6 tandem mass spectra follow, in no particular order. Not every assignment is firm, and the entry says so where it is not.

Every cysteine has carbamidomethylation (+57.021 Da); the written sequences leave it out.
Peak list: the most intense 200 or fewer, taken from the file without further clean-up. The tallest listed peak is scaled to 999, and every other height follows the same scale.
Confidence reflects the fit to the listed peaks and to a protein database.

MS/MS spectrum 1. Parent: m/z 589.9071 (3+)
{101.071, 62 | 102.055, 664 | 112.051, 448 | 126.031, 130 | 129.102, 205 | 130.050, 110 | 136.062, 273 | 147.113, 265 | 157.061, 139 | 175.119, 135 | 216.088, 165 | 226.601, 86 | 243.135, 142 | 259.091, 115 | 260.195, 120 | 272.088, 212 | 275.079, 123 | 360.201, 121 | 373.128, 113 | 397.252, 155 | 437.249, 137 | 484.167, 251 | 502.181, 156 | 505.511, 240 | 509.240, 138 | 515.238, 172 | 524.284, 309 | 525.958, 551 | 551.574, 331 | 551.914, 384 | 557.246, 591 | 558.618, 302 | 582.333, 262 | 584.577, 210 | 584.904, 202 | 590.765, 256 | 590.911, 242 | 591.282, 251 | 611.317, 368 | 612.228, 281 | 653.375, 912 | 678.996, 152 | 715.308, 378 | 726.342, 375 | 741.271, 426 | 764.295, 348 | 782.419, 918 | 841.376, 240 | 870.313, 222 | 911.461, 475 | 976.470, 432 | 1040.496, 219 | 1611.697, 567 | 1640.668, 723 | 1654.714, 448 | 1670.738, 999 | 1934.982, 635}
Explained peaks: 147.113 y1 +K | 260.195 y2 +L | 397.252 y3 +H | 582.333 y5 +NA | 653.375 y6 +A | 782.419 y7 +E | 911.461 y8 +E | 1040.496 y9 +E | 129.102 y1-H2O | 157.061 b2-H3PO4 | 272.088 b3-H3PO4 | 373.128 b4-H3PO4 | 502.181 b5-H3PO4 | 557.246 precursor-H3PO4^3 | 101.071 imm Q | 102.055 imm E
Shortlist:
1) SS[+79.9663]DTEQEEEANAHLK - 0.60
2) S[+79.9663]SDTEQEEEANAHLK - 0.35
The doubt is over which residue is modified.

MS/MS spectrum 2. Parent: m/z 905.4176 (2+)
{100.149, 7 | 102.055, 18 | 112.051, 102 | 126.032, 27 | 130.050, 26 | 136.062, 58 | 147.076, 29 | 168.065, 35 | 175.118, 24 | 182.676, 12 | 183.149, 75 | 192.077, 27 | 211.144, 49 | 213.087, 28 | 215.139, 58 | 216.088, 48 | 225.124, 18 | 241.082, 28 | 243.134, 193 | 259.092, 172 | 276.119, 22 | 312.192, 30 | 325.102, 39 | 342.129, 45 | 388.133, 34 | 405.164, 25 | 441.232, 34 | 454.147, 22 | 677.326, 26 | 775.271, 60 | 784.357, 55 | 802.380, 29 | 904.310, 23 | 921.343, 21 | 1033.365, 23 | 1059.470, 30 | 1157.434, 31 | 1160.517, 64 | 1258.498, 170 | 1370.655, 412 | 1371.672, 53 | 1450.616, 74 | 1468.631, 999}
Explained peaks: 175.118 y1 +R | 1157.434 y9 | 1258.498 y10 +T | 1468.631 y12 +PI | 784.357 y13^2 +V | 243.134 b2 +EL | 802.380 y7-H3PO4 | 1059.470 y9-H3PO4 | 1160.517 y10-H3PO4 | 1370.655 y12-H3PO4 | 1450.616 y12-H2O | 225.124 b2-H2O | 102.055 a1 | 215.139 a2 | 183.149 int. PI-CO | 211.144 int. PI | 312.192 int. PIT | 441.232 int. PITE
Shortlist:
1) ELVPITEQDS[+79.9663]DTNLR - 0.65
2) ELVPITEQDSDT[+79.9663]NLR - 0.25
The doubt is over which residue is modified.

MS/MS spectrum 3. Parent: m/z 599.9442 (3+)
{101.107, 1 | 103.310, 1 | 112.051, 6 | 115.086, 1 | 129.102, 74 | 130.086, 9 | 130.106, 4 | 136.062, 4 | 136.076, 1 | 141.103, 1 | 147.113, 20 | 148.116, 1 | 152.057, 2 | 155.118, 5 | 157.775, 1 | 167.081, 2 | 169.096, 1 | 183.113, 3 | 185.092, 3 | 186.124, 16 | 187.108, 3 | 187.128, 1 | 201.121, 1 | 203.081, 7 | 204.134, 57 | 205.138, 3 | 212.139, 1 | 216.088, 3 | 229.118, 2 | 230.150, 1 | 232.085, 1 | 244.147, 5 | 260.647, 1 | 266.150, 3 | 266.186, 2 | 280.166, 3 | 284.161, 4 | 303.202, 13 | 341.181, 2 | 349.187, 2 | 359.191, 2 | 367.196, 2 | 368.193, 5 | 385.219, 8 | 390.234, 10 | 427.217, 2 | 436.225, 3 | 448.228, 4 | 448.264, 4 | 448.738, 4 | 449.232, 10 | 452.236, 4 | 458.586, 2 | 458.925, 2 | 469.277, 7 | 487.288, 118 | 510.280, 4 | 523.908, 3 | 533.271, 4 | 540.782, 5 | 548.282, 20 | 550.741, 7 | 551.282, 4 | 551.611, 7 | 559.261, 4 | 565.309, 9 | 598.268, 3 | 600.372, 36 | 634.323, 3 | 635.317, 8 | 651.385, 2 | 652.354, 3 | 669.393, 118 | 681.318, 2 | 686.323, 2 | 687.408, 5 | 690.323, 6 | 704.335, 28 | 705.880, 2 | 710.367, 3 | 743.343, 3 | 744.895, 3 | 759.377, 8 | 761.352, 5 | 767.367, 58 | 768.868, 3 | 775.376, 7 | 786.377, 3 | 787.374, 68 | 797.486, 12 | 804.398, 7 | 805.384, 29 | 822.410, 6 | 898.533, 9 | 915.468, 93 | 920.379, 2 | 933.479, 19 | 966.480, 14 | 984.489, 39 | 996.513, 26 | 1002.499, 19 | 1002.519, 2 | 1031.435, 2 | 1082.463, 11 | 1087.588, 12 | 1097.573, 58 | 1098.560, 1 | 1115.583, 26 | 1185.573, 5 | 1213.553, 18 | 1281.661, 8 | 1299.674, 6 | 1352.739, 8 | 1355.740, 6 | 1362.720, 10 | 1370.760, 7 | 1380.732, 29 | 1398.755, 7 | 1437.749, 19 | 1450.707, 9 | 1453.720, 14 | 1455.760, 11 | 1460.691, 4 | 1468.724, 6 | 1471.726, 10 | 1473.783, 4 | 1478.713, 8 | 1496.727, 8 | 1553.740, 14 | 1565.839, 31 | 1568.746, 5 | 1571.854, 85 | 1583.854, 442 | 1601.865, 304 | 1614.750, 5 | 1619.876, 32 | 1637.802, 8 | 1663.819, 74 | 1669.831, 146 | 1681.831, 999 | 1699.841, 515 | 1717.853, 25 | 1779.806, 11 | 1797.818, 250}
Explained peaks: 147.113 y1 +K | 204.134 y2 +G | 303.202 y3 +V | 390.234 y4 +S | 487.288 y5 +P | 244.147 y5^2 | 767.367 y7 +S[+79.9663]L | 996.513 y9 +TK | 523.908 y13^3 | 229.118 b2 +LD | 385.219 b3 +R | 548.282 b4 +Y | 129.102 y1-H2O | 130.086 y1-NH3 | 186.124 y2-H2O | 187.108 y2-NH3 | 469.277 y5-H2O | 669.393 y7-H3PO4 | 797.486 y8-H3PO4 | 898.533 y9-H3PO4 | 533.271 y10-H2O^2 | 1471.726 y13-H3PO4 | 368.193 b3-NH3 | 704.335 b6-H3PO4 | 805.384 b7-H3PO4 | 933.479 b8-H3PO4 | 550.741 b9-H3PO4^2 | 1213.553 b10-H3PO4 | 1496.727 b13-H3PO4 | 1553.740 b14-H3PO4 | 201.121 a2 | 1797.818 precursor | 101.107 imm K | 136.076 imm Y | 130.106 y1-H2O 13C | 148.116 y1 13C | 187.128 y2-H2O 13C | 205.138 y2 13C
Shortlist:
1) LDRYS[+79.9663]STKS[+79.9663]LPSVGK - 0.45
2) LDRYSS[+79.9663]TKS[+79.9663]LPSVGK - 0.45
The doubt is over which residue is modified.

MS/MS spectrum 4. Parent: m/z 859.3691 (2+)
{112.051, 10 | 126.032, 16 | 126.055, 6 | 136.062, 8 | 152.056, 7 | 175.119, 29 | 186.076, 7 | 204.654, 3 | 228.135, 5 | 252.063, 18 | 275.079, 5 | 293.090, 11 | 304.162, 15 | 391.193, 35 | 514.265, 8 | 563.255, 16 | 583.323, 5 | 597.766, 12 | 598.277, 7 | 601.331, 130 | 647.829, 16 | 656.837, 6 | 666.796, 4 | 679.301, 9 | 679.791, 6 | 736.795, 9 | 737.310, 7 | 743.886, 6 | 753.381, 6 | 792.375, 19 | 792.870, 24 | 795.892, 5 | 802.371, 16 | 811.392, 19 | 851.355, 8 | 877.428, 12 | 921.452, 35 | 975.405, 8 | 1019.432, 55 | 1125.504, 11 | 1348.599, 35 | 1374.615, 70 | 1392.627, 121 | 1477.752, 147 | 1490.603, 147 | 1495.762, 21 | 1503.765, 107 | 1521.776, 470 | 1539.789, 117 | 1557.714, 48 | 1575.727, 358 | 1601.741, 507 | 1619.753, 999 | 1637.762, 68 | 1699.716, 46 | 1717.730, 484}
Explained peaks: 175.119 y1 +R | 304.162 y2 +E | 391.193 y3 +S | 601.331 y5 +PI | 1125.504 y9 | 563.255 y9^2 | 1490.603 y12 +PTS[+79.9663] | 228.135 b3 +GGI | 583.323 y5-H2O | 514.265 y9-H3PO4^2 | 597.766 y10-H3PO4^2 | 1392.627 y12-H3PO4 | 736.795 y12-H2O^2 | 1019.432 b10-H3PO4 | 1717.730 precursor
Shortlist:
1) GGIPTS[+79.9663]SRNS[+79.9663]PISER - 0.75
2) GGIPTS[+79.9663]S[+79.9663]RNSPISER - 0.15
The doubt is over which residue is modified.

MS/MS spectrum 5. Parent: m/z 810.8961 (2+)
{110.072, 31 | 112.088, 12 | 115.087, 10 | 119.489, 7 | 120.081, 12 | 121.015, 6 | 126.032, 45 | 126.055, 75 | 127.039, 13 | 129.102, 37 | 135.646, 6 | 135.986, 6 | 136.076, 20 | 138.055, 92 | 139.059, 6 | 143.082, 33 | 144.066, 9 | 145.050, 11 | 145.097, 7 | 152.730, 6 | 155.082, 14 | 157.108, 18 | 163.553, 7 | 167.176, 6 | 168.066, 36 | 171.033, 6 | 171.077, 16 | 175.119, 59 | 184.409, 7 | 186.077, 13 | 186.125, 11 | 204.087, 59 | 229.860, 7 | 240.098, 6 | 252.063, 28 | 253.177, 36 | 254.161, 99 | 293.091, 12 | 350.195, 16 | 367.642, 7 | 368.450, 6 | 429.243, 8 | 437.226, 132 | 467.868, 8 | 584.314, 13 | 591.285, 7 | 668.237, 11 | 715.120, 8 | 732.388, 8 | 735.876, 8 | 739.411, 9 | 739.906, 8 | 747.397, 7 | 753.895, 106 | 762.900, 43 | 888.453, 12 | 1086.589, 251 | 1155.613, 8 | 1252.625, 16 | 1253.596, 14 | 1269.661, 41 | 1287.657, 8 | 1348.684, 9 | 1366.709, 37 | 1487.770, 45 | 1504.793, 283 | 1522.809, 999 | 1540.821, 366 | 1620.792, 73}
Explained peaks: 175.119 y1 +R | 1086.589 y10 | 1253.596 y11 +S[+79.9663] | 254.161 b2 +RP | 157.108 y1-H2O | 429.243 y4-NH3 | 1155.613 y11-H3PO4 | 1269.661 y12-H3PO4 | 1366.709 y13-H3PO4 | 350.195 b3-H2O | 437.226 b4-H3PO4 | 1348.684 b13-H3PO4 | 1620.792 precursor | 112.088 imm R-NH3
Shortlist:
1) RPNS[+79.9663]PQTNLSISAR - 0.90

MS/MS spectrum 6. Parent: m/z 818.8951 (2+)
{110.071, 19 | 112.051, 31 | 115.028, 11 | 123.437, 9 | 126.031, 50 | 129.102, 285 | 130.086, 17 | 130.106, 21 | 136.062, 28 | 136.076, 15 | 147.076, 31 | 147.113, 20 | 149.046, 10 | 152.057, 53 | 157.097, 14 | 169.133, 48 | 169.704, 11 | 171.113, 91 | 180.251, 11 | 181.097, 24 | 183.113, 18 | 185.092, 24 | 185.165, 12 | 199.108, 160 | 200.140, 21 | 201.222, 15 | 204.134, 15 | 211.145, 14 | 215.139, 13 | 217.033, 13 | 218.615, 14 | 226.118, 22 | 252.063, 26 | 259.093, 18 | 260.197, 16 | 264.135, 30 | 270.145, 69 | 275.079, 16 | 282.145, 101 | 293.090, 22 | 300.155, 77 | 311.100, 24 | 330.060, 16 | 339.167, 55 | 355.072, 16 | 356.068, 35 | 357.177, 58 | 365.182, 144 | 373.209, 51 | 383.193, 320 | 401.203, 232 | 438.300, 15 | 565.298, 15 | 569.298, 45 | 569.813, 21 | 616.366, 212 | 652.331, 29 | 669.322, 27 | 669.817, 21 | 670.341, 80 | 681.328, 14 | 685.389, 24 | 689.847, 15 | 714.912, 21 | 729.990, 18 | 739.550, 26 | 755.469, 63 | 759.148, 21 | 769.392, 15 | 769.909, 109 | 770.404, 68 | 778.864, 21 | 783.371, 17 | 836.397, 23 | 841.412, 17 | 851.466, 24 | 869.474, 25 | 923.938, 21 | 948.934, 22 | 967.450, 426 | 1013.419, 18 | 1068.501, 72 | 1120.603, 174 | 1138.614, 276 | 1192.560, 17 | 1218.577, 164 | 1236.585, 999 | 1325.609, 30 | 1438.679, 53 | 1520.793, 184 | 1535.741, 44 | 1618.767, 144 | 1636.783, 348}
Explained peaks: 147.113 y1 +K | 260.197 y2 +L | 616.366 y6 | 783.371 y7 +S[+79.9663] | 967.450 y9 +PS | 1068.501 y10 +T | 1236.585 y12 +PA | 669.322 y13^2 +T | 1438.679 y14 +T | 1535.741 y15 +P | 199.108 b2 +TP | 300.155 b3 +T | 401.203 b4 +T | 569.298 b6 +PA | 670.341 b7 +T | 129.102 y1-H2O | 130.086 y1-NH3 | 685.389 y7-H3PO4 | 869.474 y9-H3PO4 | 1138.614 y12-H3PO4 | 1218.577 y12-H2O | 569.813 y12-H3PO4^2 | 181.097 b2-H2O | 282.145 b3-H2O | 383.193 b4-H2O | 652.331 b7-H2O | 171.113 a2 | 373.209 a4 | 769.909 precursor-H3PO4^2 | 1636.783 precursor | 157.097 int. PS-CO | 185.092 int. PS | 215.139 int. TL | 270.145 int. TPA | 357.177 int. ATPS | 130.106 y1-H2O 13C | 669.817 y13^2 13C | 770.404 precursor-H3PO4^2 13C
Shortlist:
1) TPTTPATPSS[+79.9663]PTGTLK - 0.98

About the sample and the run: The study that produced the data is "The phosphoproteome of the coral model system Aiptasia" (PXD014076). Taxon: Exaiptasia diaphana. Peptides were produced with trypsin as the protease. The software merged each recognised isotope cluster into one peak at charge 1.